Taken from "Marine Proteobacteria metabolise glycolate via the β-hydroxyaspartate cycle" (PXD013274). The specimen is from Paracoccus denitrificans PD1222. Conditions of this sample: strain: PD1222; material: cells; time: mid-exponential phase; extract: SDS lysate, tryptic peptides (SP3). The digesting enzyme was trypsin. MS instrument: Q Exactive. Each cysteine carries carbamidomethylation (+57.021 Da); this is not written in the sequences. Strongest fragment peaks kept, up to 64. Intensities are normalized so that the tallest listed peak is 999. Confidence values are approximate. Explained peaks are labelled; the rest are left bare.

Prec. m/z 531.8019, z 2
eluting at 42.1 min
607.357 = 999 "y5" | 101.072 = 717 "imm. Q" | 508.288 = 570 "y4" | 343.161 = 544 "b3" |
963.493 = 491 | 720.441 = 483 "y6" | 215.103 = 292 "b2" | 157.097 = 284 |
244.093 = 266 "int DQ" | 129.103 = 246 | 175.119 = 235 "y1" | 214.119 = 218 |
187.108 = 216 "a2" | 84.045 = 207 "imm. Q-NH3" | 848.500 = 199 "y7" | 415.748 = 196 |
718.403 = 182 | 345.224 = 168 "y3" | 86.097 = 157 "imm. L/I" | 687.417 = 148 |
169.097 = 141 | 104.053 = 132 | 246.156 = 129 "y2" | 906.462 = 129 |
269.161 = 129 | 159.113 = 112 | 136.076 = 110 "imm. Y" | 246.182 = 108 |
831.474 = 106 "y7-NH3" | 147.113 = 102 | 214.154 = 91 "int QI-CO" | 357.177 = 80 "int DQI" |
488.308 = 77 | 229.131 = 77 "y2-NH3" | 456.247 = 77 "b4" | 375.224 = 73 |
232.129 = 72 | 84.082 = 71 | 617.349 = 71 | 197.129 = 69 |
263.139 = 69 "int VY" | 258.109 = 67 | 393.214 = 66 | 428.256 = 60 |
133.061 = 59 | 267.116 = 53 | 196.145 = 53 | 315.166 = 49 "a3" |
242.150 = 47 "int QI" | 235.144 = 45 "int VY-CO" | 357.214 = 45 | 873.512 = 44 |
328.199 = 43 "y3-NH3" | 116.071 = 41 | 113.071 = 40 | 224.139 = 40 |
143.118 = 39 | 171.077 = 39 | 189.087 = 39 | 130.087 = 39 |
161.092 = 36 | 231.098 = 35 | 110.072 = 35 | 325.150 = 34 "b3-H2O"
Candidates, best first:
1. VDQIVYVAR - 0.99
Modified residues: none; Elemental formula: C48H79N13O14; Calculated mass: 1061.5869 Da; Error: +2.2 ppm; Cleavages seen: 7 of 8; Source protein: GTPase Era (era, A1AZ38); Location: 230-238; Residues whose order the peaks leave open: V1-D2